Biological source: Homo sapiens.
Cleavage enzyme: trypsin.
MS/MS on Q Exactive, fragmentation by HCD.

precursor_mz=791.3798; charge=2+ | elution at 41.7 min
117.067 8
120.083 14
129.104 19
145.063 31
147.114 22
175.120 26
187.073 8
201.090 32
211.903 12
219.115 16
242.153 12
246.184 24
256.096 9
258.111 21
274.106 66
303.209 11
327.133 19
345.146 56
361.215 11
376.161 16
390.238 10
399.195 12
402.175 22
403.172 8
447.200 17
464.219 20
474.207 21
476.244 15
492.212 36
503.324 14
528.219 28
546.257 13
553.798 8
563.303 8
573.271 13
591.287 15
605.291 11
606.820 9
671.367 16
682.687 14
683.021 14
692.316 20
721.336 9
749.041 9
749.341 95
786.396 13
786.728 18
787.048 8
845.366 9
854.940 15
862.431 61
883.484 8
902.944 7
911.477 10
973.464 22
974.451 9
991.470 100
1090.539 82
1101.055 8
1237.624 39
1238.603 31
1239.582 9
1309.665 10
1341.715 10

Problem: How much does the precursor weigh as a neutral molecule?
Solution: Multiplying (m/z − 1.00728) by 2 gives a neutral mass of 1580.745 Da.

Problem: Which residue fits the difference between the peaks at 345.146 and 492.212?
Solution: It works out to 147.066, which fits phenylalanine (F) (residue mass 147.068).

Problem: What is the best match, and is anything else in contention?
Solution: {"SGEAFVELGSEDDVK": "99%"}

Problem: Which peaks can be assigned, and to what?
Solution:
* 147.114 = y1
* 246.184 = y2
* 361.215 = y3
* 476.244 = y4
* 605.291 = y5
* 692.316 = y6
* 749.341 = y7
* 862.431 = y8
* 991.470 = y9
* 1090.539 = y10
* 1237.624 = y11
* 145.063 = b2
* 274.106 = b3
* 345.146 = b4
* 492.212 = b5
* 591.287 = b6
* 129.104 = y1-H2O
* 973.464 = y9-H2O
* 974.451 = y9-NH3
* 256.096 = b3-H2O
* 327.133 = b4-H2O
* 474.207 = b5-H2O
* 573.271 = b6-H2O
* 117.067 = a2
* 464.219 = a5
* 187.073 = int(GE)
* 201.090 = int(EA)
* 219.115 = int(AF)
* 258.111 = int(GEA)
* 120.083 = imm(F)

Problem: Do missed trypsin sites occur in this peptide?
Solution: No missed sites.

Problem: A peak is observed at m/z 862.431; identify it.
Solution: m/z 862.431 is assigned as y8, that is, the last 8 residues (LGSEDDVK), charge 1+.

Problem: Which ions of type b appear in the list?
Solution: b2, b3, b4, b5 and b6.

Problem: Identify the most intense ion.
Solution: m/z 991.470 is labelled y9, which refers to the last 9 residues (ELGSEDDVK), charge 1+.